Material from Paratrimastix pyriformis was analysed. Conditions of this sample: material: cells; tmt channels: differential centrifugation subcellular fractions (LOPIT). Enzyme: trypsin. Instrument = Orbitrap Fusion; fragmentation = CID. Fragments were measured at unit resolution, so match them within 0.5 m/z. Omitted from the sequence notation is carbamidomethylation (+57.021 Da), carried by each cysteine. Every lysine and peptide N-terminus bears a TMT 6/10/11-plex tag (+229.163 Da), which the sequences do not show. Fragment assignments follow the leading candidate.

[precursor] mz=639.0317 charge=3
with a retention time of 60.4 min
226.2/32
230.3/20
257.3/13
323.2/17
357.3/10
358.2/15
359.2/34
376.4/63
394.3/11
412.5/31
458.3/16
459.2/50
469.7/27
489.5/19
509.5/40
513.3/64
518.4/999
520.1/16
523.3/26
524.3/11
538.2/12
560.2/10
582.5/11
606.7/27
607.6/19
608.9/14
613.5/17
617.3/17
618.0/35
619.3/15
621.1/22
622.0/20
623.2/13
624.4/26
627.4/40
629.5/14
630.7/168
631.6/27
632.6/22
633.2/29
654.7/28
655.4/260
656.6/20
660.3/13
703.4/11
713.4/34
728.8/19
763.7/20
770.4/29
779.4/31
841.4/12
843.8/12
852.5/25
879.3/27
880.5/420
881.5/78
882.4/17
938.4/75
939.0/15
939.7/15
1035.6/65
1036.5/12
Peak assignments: 518.4 y7^2+; 880.5 b6; 655.4 b4; 630.7 y9^2+; 881.5 b6 13C; 938.4 y6; 1035.6 y7; 513.3 y2; 376.4 y1; 459.2 b2; 627.4 a4; 359.2 y1-NH3; 713.4 y4; 779.4 y12^2+; 469.7 y6^2+; 624.4 y3-H2O; 1036.5 y7 13C
Candidate peptides:
1. QTPVPQPPQAEHK | 99%
Chemical formula: C80[13C]8H141N21[15N]2O24
Monoisotopic mass: 1914.0729 Da
Precursor mass error: +0.2 ppm
Matched intensity: 74%
Cleavages seen: 8 of 12
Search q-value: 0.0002
Source protein: CUB domain-containing protein (PAPYR_7370, A0ABQ8UIV4)
Organism: Paratrimastix pyriformis